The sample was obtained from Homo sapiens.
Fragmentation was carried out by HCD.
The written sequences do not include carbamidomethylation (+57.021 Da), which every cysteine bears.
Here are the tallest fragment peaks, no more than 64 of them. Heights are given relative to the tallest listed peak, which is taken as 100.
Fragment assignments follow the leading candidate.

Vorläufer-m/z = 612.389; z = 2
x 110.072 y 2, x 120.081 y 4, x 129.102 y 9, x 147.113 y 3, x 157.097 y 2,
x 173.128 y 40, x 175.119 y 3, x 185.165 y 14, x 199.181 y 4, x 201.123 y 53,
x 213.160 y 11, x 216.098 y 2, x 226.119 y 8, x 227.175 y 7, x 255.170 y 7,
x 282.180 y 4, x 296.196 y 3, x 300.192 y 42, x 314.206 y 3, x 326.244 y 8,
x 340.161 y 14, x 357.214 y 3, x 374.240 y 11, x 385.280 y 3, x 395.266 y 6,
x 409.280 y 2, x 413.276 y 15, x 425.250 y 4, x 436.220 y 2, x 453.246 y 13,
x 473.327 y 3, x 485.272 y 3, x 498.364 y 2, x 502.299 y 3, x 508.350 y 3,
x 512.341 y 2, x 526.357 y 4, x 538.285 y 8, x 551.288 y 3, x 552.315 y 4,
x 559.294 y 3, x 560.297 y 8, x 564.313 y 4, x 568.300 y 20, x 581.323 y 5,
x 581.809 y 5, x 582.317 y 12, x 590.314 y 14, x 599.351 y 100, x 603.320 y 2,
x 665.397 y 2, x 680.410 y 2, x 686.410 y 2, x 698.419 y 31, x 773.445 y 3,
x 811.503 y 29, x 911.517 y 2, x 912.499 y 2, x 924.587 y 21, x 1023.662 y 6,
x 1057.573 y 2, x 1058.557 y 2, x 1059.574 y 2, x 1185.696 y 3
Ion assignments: 147.11 is y1 +K, 374.24 is y3 +NL, 502.30 is y4 +Q, 599.35 is y5 +P, 698.42 is y6 +V, 811.50 is y7 +L, 924.59 is y8 +I, 1023.66 is y9 +V, 201.12 is b2 +SL, 300.19 is b3 +V, 413.28 is b4 +I, 526.36 is b5 +L, 129.10 is y1-H2O, 357.21 is y3-NH3, 485.27 is y4-NH3, 282.18 is b3-H2O, 395.27 is b4-H2O, 508.35 is b5-H2O, 173.13 is a2, 385.28 is a4, 498.36 is a5, 185.17 is internal-LV-CO, 199.18 is internal-IL-CO, 213.16 is internal-LV, 226.12 is internal-PQ, 227.18 is internal-IL, 326.24 is internal-LVI, 340.16 is internal-PQN, 453.25 is internal-PQNL
Possible sequences:
1) SLVILVPQNLK (prob. 99%)
Mods: none | Matched intensity: 76% | Order not shown by the fragments: S1-L2, N9-L10